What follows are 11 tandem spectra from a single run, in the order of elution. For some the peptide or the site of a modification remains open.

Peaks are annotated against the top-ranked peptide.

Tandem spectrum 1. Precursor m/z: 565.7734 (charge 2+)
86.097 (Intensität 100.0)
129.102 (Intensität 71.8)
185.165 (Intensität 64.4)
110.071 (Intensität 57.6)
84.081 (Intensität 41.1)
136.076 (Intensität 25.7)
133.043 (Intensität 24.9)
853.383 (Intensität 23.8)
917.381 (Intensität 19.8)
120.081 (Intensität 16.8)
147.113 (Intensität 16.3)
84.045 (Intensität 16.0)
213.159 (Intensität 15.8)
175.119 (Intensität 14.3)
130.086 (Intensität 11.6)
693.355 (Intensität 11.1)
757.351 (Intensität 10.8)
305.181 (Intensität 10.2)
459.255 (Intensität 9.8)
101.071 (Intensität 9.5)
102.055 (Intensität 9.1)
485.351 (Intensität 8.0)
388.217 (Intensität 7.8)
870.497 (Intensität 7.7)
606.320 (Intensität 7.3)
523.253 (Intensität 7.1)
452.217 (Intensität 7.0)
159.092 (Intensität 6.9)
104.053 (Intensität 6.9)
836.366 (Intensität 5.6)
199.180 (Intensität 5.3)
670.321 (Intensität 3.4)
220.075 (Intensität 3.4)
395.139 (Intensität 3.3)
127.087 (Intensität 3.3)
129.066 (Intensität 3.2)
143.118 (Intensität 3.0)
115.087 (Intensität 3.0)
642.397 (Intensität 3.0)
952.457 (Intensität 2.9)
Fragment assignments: 147.11 y1+ +K, 305.18 y3+ +GT, 452.22 y4+ +M(ox), 523.25 y5+ +A, 670.32 y6+ +F, 757.35 y7+ +S, 917.38 y8+ +C(cam), 213.16 b2+ +IV, 129.10 y1-H2O+, 130.09 y1-NH3+, 388.22 y4-CH4SO+, 459.26 y5-CH4SO+, 606.32 y6-CH4SO+, 693.36 y7-CH4SO+, 853.38 y8-CH4SO+, 952.46 y9-CH4SO+, 185.17 a2+, 395.14 int(C(cam)SF), 84.08 imm(K-NH3), 86.10 imm(L/I), 104.05 imm(M), 120.08 imm(F), 133.04 imm(C(cam))
Top candidate: IVC(cam)SFAM(ox)GTK picked at isotope +1 [99%]
Modifications: carbamidomethylation on C3 and oxidation on M7; Matched intensity: 73%; Bonds covered: 7 of 9

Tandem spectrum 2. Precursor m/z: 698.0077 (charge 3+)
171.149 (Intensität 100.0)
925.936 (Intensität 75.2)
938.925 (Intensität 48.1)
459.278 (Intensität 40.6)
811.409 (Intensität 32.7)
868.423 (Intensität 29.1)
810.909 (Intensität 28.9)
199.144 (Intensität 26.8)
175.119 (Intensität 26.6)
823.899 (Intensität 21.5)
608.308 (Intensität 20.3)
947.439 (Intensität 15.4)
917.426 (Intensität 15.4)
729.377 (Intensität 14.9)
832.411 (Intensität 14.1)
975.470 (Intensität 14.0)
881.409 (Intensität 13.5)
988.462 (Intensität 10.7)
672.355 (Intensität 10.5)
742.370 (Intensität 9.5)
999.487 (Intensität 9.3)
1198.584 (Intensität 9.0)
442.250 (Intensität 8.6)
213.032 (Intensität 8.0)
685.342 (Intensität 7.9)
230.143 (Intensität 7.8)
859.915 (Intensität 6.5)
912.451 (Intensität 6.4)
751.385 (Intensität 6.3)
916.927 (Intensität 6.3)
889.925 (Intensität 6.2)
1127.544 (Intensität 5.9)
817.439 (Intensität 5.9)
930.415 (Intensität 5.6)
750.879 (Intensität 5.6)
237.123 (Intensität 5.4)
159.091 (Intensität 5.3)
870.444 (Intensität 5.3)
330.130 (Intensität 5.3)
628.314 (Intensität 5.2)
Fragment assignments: 175.12 y1+ +R, 459.28 y3+ +QR, 230.14 y3++, 608.31 y10++, 672.36 y11++ +K, 729.38 y12++ +N, 810.91 y13++ +Y, 868.42 y14++ +D, 925.94 y15++ +D, 975.47 y16++ +V, 881.41 b15++, 442.25 y3-NH3+, 628.31 y5-NH3+, 870.44 y7-NH3+, 999.49 y8-NH3+, 1127.54 y9-NH3+, 1198.58 y10-NH3+, 859.92 y14-NH3++, 916.93 y15-H2O++, 917.43 y15-NH3++, 330.13 int(VDD), 811.41 y13++ iso1
Top candidate: (carb)-VVDDYNKAQEEIADQRR [65%]

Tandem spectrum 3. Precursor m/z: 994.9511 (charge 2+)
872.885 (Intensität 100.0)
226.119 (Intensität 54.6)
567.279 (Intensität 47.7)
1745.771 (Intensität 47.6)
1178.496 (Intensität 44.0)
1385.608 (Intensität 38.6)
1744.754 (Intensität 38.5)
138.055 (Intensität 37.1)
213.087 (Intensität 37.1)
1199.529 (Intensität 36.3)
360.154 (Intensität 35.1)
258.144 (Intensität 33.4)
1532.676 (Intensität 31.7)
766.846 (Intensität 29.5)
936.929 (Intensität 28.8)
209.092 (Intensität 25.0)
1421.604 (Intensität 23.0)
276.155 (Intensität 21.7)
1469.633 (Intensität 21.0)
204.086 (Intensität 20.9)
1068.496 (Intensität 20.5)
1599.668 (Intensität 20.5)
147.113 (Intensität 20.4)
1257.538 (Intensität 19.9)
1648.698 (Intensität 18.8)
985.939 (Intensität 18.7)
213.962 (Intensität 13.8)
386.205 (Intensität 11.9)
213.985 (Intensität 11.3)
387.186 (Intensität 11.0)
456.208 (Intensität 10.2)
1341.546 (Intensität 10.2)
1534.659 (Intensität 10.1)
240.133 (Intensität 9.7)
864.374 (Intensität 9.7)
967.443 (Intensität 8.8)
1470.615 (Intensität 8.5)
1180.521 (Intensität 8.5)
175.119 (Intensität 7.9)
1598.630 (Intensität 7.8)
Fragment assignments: 147.11 y1+ +K, 276.16 y2+ +E, 567.28 y4+ +YQ, 967.44 y7+ +RED, 1068.50 y8+ +T, 1199.53 y9+ +M, 1385.61 y10+ +W, 1532.68 y11+ +F, 766.85 y11++, 1744.75 y13+ +PD, 872.89 y13++, 936.93 y14++ +K, 456.21 b4+, 1421.60 b11+, 258.14 y2-H2O+, 386.21 y3-H2O+, 387.19 y3-NH3+, 864.37 y13-NH3++, 226.12 b2-H2O+, 985.94 parent-NH3++, 213.09 int(PD), 360.15 int(PDF), 1745.77 y13+ iso1
Top candidate: DKPDFWMTREDYQEK picked at isotope +1 [99%]
Modifications: none; Matched intensity: 71%; Bonds covered: 10 of 14; Protein match: Actin-related protein 2 (DPMN_071390, A0A9D3Z2V3); Position in protein: 367-381

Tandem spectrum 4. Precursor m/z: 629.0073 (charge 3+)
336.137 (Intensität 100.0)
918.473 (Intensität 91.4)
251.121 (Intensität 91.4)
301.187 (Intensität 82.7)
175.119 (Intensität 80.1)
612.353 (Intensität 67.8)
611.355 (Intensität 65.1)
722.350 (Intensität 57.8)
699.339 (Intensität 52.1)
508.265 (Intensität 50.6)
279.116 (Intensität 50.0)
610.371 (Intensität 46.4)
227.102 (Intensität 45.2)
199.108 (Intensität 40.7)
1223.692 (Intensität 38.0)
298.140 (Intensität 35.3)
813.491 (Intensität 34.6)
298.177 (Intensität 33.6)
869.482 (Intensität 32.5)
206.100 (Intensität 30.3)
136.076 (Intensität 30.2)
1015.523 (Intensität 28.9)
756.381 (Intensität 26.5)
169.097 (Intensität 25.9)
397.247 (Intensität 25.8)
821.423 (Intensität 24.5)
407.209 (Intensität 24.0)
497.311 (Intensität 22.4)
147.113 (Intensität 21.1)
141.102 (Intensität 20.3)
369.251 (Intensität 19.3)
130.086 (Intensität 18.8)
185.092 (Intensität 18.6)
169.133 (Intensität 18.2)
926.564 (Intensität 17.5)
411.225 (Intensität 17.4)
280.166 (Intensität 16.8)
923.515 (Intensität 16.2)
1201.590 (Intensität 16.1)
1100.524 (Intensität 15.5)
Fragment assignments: 147.11 y1+ +K, 301.19 y3+ +PG, 497.31 y5+ +PV, 926.56 y9+, 1223.69 y12+ +PAE, 612.35 y12++, 279.12 b2+ +MF, 336.14 b3+ +G, 130.09 y1-NH3+, 251.12 a2+, 298.14 int(EPA), 411.23 int(PAEI)
Top candidate: MFGVPEPAEISTKPVPGK picked at isotope +1 [90%]
Modifications: none; Matched intensity: 36%; Bonds covered: 7 of 17; Protein match: Hydroxylamine reductase (DPMN_015673, A0A9D4S3U6); Position in protein: 305-322

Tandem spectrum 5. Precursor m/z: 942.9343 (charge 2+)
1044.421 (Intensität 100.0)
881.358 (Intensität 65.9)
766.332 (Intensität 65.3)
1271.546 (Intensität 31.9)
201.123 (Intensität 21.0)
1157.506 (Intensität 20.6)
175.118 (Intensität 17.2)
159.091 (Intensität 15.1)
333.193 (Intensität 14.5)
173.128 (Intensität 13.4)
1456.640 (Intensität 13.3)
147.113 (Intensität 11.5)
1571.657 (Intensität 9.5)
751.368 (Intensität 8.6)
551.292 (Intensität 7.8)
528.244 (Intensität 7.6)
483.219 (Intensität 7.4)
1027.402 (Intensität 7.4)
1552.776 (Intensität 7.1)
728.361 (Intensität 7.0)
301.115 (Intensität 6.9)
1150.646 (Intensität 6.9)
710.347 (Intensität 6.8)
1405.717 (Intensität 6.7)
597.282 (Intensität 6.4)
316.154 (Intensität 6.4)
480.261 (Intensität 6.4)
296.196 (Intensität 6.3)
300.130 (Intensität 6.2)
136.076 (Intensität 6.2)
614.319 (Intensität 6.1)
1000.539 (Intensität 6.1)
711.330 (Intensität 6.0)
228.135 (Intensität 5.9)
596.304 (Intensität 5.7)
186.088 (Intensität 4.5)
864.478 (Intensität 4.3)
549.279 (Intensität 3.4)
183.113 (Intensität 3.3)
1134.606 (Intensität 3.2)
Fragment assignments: 175.12 y1+ +R, 549.28 y4+ +C(cam)TL, 766.33 y6+ +GC(cam), 881.36 y7+ +N(deam), 1044.42 y8+ +Y, 1157.51 y9+ +I, 1271.55 y10+ +N, 1456.64 y12+ +GQ, 1571.66 y13+ +D, 201.12 b2+ +LS, 614.32 b6+, 728.36 b7+ +N, 1027.40 y8-NH3+, 183.11 b2-H2O+, 296.20 b3-H2O+, 596.30 b6-H2O+, 597.28 b6-NH3+, 710.35 b7-H2O+, 711.33 b7-NH3+, 173.13 a2+, 186.09 int(GQ), 228.14 int(NI), 300.13 int(GQN), 301.12 int(DGQ), 136.08 imm(Y)
Top candidate: LSLDGQNIYN(deam)GC(cam)C(cam)TLR [99%]
Modifications: deamidation on N10, carbamidomethylation on C12 and carbamidomethylation on C13; Mass error: +1.8 ppm; Matched intensity: 79%; Bonds covered: 10 of 15

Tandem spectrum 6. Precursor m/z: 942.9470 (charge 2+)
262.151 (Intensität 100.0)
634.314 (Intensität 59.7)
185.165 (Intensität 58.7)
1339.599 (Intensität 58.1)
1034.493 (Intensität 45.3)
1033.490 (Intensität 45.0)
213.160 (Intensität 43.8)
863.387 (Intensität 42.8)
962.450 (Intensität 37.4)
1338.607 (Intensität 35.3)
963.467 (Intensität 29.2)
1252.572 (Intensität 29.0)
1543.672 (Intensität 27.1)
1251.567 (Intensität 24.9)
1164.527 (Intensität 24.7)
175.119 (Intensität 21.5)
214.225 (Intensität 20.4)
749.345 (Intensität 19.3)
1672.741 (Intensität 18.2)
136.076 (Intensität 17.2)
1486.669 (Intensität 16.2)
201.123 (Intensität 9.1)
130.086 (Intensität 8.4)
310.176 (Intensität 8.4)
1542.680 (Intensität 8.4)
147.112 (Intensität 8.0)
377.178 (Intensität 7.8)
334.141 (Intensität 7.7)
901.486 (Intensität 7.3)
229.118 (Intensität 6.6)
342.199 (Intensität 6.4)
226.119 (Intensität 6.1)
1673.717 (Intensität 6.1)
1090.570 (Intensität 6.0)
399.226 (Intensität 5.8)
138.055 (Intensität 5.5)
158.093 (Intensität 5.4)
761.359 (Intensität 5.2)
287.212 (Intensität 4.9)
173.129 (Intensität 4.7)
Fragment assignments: 175.12 y1+ +R, 262.15 y2+ +S, 377.18 y3+ +D, 634.31 y6+ +GSL, 749.35 y7+ +D, 863.39 y8+ +N, 962.45 y9+ +V, 1033.49 y10+ +A, 1164.53 y11+ +M, 1251.57 y12+ +S, 1338.61 y13+ +S, 1542.68 y15+ +GF, 213.16 b2+ +LV, 342.20 b3+ +E, 399.23 b4+ +G, 158.09 y1-NH3+, 185.17 a2+, 173.13 int(SL-CO), 201.12 int(SL), 229.12 int(VE), 334.14 int(EGF), 1034.49 y10+ iso1, 1252.57 y12+ iso1, 1339.60 y13+ iso1, 1543.67 y15+ iso1
Top candidate: LVEGFSSMAVNDGSLDSR picked at isotope +1 [99%]
Modifications: none; Matched intensity: 81%; Bonds covered: 14 of 17; Protein match: Uncharacterized protein (DPMN_117003, A0A9D4KP16); Position in protein: 434-451

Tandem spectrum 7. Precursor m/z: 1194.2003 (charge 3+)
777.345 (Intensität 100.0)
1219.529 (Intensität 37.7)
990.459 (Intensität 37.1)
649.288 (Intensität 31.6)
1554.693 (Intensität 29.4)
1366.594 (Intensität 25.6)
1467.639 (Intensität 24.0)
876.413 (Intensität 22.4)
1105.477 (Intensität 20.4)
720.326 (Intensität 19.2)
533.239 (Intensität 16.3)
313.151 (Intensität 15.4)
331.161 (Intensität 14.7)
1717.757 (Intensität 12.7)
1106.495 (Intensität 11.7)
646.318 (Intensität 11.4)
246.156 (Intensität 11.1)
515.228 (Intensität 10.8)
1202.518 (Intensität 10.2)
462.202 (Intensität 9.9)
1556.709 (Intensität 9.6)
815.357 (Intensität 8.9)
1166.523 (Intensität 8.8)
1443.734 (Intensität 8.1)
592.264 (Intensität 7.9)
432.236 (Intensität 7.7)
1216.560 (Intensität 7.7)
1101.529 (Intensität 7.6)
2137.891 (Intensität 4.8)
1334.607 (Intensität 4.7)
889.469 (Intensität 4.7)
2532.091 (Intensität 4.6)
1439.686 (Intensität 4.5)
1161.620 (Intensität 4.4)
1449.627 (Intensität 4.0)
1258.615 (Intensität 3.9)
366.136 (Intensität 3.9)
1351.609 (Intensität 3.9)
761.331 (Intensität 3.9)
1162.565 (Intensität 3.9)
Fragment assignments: 246.16 y2+ +AR, 432.24 y3+ +W, 592.26 y4+ +C(cam), 649.29 y5+ +G, 720.33 y6+ +A, 777.35 y7+ +G, 876.41 y8+ +V, 990.46 y9+ +N, 1105.48 y10+ +D, 1219.53 y11+ +N, 1366.59 y12+ +F, 1467.64 y13+ +T, 2532.09 y22+, 331.16 b3+ +TTQ, 462.20 b4+ +M, 533.24 b5+ +A, 646.32 b6+ +I, 1443.73 b13+, 1449.63 y13-H2O+, 313.15 b3-H2O+, 515.23 b5-H2O+
Top candidate: TTQMAIDTGKPLWSSEDYSTFNDNVGAGC(cam)WAR picked at isotope +2 [99%]
Modifications: carbamidomethylation on C29; Matched intensity: 75%; Bonds covered: 18 of 31; Protein match: galactosylceramidase (DPMN_066583, A0A9D3YXM8); Position in protein: 241-272

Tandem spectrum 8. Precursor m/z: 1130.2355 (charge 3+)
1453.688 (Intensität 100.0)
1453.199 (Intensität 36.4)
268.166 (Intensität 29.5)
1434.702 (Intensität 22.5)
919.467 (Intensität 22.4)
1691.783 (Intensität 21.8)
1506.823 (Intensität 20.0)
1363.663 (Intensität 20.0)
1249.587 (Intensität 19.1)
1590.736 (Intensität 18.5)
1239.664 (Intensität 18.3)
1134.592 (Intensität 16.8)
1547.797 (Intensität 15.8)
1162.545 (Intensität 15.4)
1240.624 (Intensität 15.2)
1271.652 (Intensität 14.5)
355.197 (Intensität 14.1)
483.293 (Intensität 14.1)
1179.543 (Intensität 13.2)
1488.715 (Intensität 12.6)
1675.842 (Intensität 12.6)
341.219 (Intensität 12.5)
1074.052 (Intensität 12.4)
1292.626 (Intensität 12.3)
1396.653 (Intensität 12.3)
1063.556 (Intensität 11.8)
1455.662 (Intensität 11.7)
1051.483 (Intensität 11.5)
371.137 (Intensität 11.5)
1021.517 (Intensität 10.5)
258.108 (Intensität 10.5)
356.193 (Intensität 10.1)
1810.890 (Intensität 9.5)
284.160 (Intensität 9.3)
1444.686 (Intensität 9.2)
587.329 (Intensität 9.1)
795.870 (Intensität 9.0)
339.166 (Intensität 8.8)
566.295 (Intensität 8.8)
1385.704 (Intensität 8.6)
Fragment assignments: 587.33 y5+, 1051.48 y9+, 1179.54 y10+ +Q, 1292.63 y11+ +L, 1363.66 y12+ +A, 1434.70 y13+ +A, 1547.80 y14+ +L, 1675.84 y15+ +Q, 1271.65 y22++, 339.17 b3-H2O+, 341.22 int(LQV), 356.19 int(QNL)
Top candidate: QLDDESRQRQNLQVQLAALQADYDNLNAR picked at isotope +3 [80%]

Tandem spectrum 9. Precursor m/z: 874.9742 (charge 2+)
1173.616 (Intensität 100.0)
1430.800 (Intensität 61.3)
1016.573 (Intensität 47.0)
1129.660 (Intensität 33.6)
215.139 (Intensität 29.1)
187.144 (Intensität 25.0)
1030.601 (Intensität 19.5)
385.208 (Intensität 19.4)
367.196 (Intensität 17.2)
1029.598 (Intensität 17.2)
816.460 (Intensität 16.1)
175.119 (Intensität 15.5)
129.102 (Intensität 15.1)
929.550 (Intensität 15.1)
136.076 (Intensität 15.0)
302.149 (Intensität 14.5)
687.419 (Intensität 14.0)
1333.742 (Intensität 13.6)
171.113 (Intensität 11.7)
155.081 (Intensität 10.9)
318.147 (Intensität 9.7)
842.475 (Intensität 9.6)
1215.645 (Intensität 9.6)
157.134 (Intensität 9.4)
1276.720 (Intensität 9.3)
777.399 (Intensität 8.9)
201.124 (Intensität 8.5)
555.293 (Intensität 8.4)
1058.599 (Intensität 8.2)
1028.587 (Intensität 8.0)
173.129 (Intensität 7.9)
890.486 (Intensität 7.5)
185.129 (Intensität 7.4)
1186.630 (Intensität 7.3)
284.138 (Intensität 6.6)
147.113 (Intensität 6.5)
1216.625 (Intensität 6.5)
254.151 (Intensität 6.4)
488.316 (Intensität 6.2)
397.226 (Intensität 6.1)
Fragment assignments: 175.12 y1+ +R, 488.32 y4+ +SLL, 687.42 y6+ +AQ, 816.46 y7+ +E, 929.55 y8+ +L, 1016.57 y9+ +S, 1129.66 y10+ +L, 1276.72 y11+ +F, 1333.74 y12+ +G, 1430.80 y13+ +P, 171.11 b2+ +LG, 318.15 b3+ +M(ox), 254.15 b3-CH4SO+, 555.29 b6-CH4SO+, 842.48 parent-CH4SO++, 302.15 int(PGF)
Top candidate: LGM(ox)PGFLSLEAQSLLR picked at isotope +1 [99%]
Modifications: oxidation on M3; Matched intensity: 44%; Bonds covered: 11 of 15; Protein match: Ribosomal protein S6 kinase (DPMN_046043, A0A9D4I1X2); Position in protein: 277-292

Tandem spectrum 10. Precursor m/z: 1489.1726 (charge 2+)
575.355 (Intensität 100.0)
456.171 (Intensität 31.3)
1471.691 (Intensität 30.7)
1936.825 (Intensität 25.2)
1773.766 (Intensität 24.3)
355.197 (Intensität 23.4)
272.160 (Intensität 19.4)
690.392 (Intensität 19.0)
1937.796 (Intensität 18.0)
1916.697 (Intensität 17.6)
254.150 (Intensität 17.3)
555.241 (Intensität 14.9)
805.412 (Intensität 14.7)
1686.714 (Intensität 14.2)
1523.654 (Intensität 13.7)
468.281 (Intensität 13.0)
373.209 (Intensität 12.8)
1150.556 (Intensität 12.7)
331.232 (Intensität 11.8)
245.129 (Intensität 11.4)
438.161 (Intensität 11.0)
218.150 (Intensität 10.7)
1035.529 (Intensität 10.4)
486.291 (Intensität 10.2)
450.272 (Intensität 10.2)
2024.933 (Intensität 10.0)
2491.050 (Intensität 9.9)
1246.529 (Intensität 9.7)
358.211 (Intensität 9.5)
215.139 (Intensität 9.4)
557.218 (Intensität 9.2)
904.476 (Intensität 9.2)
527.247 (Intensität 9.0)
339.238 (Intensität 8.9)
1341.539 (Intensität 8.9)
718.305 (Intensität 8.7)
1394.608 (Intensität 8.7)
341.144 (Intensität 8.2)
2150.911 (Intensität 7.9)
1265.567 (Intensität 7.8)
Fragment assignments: 218.15 y2+ +AK, 331.23 y3+ +L, 575.36 y5+ +PF, 690.39 y6+ +D, 805.41 y7+ +D, 904.48 y8+ +V, 1035.53 y9+ +M, 1150.56 y10+ +D, 1265.57 y11+ +D, 1394.61 y12+ +E, 1523.65 y13+ +E, 1686.71 y14+ +Y, 1773.77 y15+ +S, 1936.83 y16+ +Y, 2150.91 y18+ +DV, 2491.05 y22+, 272.16 b3+ +LGT, 486.29 b5+ +IT, 254.15 b3-H2O+, 468.28 b5-H2O+, 215.14 int(TI), 245.13 int(PF), 341.14 int(PDGA), 358.21 int(PFL), 373.21 int(GTIT), 456.17 int(PDGAD), 555.24 int(PDGADV)
Top candidate: LGTITPDGADVYSYEEDDMVDDPFLAK picked at isotope +1 [98%]
Modifications: none; Matched intensity: 72%; Bonds covered: 17 of 26; Protein match: ubiquitinyl hydrolase 1 (DPMN_125927, A0A9D4GZ72); Position in protein: 357-383

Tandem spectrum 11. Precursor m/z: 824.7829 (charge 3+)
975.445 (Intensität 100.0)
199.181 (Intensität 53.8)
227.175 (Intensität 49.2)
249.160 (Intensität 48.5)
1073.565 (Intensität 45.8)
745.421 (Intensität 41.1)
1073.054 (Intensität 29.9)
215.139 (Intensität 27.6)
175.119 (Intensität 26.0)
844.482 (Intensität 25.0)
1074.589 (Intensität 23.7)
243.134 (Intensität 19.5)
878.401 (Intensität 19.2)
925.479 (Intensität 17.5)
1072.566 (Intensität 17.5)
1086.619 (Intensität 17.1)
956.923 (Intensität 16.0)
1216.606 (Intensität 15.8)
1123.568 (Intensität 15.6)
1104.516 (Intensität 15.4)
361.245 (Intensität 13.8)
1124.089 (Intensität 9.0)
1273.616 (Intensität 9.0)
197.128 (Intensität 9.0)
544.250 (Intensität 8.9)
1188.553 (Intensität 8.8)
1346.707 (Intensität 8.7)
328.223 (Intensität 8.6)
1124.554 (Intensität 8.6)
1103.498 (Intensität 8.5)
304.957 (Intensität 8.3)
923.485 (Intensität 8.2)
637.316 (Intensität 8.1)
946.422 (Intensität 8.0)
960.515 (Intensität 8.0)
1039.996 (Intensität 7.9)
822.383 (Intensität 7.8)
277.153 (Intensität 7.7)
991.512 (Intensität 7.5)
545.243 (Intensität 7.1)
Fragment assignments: 361.25 y3+ +TLK, 745.42 y7+, 844.48 y8+ +V, 1086.62 y10+ +EI, 1073.05 y19++, 1123.57 y20++ +T, 227.18 b2+ +LL, 328.22 b3+ +T, 1273.62 b11+, 199.18 a2+
Top candidate: LLTPENNIVQEIEIVGNNVTLK and a sodium ion in place of a proton (+21.982 Da), position not fixed by the fragments [40%]

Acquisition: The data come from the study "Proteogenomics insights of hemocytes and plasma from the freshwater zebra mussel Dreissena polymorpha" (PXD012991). Sample species: Dreissena polymorpha. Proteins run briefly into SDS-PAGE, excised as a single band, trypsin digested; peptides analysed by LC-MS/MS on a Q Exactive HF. The enzyme used for digestion was trypsin.